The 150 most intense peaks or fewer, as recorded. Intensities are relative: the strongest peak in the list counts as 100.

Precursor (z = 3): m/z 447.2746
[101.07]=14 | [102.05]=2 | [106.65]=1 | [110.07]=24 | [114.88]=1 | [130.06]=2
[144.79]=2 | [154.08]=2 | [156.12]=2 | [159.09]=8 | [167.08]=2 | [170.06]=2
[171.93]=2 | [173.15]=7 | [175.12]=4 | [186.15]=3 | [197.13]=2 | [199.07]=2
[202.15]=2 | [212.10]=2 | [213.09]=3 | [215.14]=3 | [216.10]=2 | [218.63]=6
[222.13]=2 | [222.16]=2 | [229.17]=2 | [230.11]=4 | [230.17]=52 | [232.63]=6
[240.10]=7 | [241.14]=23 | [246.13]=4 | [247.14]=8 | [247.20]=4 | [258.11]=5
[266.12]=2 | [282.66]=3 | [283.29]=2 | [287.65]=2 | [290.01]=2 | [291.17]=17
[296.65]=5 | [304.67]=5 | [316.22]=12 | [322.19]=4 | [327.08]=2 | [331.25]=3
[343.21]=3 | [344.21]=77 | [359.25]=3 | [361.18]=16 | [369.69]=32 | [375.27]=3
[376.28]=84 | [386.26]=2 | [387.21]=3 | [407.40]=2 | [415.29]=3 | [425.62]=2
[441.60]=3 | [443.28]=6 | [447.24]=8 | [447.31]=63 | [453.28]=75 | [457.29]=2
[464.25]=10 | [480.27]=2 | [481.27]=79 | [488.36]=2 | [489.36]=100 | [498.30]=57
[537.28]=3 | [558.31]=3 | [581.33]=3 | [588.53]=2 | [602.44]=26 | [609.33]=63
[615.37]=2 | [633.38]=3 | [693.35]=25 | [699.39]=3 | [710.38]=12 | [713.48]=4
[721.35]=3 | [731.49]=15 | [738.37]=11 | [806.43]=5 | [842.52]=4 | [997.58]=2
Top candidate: (tmt)-NHQEILK(tmt) (very high, 99%)
Modifications: a TMT 6/10/11-plex tag on the N-terminus and a TMT 6/10/11-plex tag on K7 | Chemical formula: C54[13C]8H104N14[15N]2O16 | Calculated mass: 1338.8025 Da | Share of listed intensity explained: 70% | Cleavages seen: 6 of 6 | Stretches of unproven order: none
Ion assignments:
immonium Q: 101.07
immonium E: 102.05
immonium H: 110.07
QE-CO internal: 230.11
whole tag: 230.17
b2-NH3²⁺: 232.63
QE-H2O internal: 240.10
b2²⁺: 241.14
QE internal: 258.11
HQ internal: 266.12
b3-NH3²⁺: 296.65
a1: 316.22
b1: 344.21
y1-NH3: 359.25
b4-NH3²⁺: 361.18
b4²⁺: 369.69
y1: 376.28
prec-NH3³⁺: 441.60
a2: 453.28
b2-NH3: 464.25
b2: 481.27
y2: 489.36
a3: 581.33
y3: 602.44
b3: 609.33
a4: 710.38
y4-H2O: 713.48
b4-NH3: 721.35
y4: 731.49
b4: 738.37
y5-NH3: 842.52

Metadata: Sample: Canis lupus familiaris. Sample conditions: strain: MDCK-II. The sample was digested using trypsin. The instrument used was Orbitrap Fusion Lumos.